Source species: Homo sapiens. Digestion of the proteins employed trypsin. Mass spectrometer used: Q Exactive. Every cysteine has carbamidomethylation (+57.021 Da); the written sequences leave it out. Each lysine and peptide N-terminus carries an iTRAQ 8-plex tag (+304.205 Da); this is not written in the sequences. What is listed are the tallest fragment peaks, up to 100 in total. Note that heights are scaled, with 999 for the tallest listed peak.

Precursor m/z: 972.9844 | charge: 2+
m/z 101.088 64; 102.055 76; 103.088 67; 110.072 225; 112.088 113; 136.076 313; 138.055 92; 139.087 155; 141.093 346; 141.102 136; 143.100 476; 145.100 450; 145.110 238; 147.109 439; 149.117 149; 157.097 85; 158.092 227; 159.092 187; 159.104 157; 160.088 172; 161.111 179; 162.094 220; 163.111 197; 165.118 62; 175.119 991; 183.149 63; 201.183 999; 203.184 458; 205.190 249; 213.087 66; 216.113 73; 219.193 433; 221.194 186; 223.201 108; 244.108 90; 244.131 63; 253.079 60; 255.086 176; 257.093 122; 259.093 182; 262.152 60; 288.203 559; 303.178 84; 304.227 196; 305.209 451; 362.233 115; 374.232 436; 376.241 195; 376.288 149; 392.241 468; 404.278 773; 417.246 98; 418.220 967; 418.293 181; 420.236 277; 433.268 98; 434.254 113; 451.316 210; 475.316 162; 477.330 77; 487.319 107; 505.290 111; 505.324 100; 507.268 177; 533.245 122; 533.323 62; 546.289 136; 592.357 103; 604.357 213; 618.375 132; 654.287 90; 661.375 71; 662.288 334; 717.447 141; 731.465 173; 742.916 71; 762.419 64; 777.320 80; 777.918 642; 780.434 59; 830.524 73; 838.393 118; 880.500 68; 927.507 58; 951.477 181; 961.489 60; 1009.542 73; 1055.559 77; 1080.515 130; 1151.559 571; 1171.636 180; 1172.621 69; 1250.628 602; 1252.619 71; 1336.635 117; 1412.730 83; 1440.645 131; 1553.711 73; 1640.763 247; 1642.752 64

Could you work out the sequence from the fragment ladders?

Taking the precursor at m/z 972.9844 with its charge of 2+, we get a neutral mass of 1943.954 Da.

Beginning at water plus a proton (19.018), read the y ions from the C-terminus:
y1 175.119: +156.101 = R
y3 418.220: +243.101 = maybe D + Q, or E + N, or G + W; order not shown
y4 533.245: +115.025 = D
y5 662.288: +129.043 = E
y6 777.320: +115.032 = D
y? 1440.645: +663.325 = a gap of unknown composition
y? 1553.711: +113.066 = L/I
MH+ minus the last y ion: 391.25 = S with the terminal +304.21

b series | from N-terminus | start H+ (1.007):
b1 392.241: +391.234 = S with the terminal +304.21
b2 505.324: +113.083 = L/I
b3 592.357: +87.033 = S
b5 780.434: +188.077 = maybe G + M, or S + T; order not shown
b6 927.507: +147.073 = F
b7 1055.559: +128.052 = Q
b? 1412.730: +357.171 = a gap of unknown composition

Across the two ladders, b 1055.559 to the complement of y 777.320: 113.09 = L/I

From these steps alone: SLS<188.077>FQLDED<243.101>R. Any L could be I.

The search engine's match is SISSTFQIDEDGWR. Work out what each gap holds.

188.077 Da is ST, whose residues add up to 188.080.
243.101 Da is GW, whose residues add up to 243.101.
Peptide mass: 1943.953 Da (calculated).

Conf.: very high, 99%
Annotation: 175.119 (y1), 418.220 (y3), 533.245 (y4), 662.288 (y5), 777.320 (y6), 1440.645 (y12), 1553.711 (y13), 392.241 (b1), 505.324 (b2), 592.357 (b3), 780.434 (b5), 927.507 (b6), 1055.559 (b7), 1412.730 (b10), 158.092 (y1-NH3), 487.319 (b2-H2O), 661.375 (b4-H2O), 762.419 (b5-H2O), 477.330 (a2), 102.055 (E immonium), 112.088 (R-NH3 immonium), 159.092 (W immonium), 305.209 (intact tag)